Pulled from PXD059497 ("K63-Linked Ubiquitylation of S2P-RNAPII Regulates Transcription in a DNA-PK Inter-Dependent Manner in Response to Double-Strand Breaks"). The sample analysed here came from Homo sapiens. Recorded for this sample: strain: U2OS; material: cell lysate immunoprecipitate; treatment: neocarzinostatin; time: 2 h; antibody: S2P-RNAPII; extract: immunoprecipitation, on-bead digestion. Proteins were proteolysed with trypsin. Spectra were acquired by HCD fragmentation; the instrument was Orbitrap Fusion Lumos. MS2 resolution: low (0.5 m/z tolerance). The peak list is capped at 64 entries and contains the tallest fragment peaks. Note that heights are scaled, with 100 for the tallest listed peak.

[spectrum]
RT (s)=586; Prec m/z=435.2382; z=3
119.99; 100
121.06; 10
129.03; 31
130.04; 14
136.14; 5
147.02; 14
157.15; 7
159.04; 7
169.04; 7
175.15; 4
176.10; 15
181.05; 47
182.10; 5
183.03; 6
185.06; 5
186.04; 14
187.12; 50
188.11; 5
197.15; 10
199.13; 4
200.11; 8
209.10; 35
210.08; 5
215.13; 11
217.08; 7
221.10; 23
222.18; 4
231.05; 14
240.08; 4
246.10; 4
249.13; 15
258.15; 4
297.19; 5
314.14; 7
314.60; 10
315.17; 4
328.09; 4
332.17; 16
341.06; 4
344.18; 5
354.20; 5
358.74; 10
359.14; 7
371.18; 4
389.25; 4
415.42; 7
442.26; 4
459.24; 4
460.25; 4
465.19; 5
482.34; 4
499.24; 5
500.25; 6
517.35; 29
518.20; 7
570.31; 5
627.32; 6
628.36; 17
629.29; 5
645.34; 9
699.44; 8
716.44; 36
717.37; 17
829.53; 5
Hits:
1. EPFTIAQGKGQK (near certain, 99%)
Calculated mass: 1302.6932 Da
Precursor mass error: -0.3 ppm
Bond coverage: 7 of 11
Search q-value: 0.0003
From protein: Protein DEK (DEK, P35659)
Protein positions: 76-87
Measured neutral mass: 1302.693 Da
Peak identities: 119.99 [Imm-F] | 129.03 [y_1-H2O] | 147.02 [y_1] | 199.13 [a_2] | 209.10 [b_2-H2O] | 258.15 [y_2-NH3] | 332.17 [y_3] | 358.74 [y_7++] | 415.42 [y_8++] | 442.26 [y_4-H2O] | 460.25 [y_4] | 517.35 [y_5] | 518.20 [y_5 isotope] | 628.36 [y_6-NH3] | 629.29 [y_6-NH3 isotope] | 645.34 [y_6] | 699.44 [y_7-NH3] | 716.44 [y_7] | 717.37 [y_7 isotope] | 829.53 [y_8]